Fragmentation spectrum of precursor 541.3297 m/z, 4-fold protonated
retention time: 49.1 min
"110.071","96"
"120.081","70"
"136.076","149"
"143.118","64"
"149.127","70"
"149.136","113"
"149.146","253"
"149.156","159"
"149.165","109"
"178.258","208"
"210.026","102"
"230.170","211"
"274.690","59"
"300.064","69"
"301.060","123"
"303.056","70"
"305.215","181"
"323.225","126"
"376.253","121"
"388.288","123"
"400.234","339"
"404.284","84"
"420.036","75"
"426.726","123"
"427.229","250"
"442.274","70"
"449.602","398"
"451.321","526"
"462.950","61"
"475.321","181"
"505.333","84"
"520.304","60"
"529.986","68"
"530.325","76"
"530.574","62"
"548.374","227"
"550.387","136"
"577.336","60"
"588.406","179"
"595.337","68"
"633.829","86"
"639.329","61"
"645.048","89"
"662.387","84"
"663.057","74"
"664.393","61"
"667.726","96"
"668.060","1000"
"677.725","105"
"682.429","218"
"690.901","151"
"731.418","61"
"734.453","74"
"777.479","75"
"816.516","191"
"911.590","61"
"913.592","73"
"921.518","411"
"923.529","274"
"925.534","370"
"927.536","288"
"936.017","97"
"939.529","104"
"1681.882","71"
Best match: [TMTpro]-AVLIDK[TMTpro]DQTPK[TMTpro] plus a sodium ion in place of a proton (+21.982 Da), site not determined, very likely, 90%
Source protein: 3-hydroxyisobutyryl-CoA hydrolase, mitochondrial (Hibch, Q8QZS1); Location: 347-357; Species: Mus musculus
What each peak is: 274.690 (y2²⁺), 305.215 (tag ion), 376.253 (b1), 449.602 (y6³⁺), 451.321 (y1), 475.321 (b2), 548.374 (y2), 588.406 (b3), 731.418 (y7²⁺), 777.479 (y4), 816.516 (b5)

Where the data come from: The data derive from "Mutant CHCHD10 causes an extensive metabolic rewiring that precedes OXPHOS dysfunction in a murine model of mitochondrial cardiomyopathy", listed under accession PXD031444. Species of origin: Mus musculus. Sample details: material: heart. Cleavage enzyme: trypsin. MS/MS on Orbitrap Fusion Lumos, fragmentation by HCD.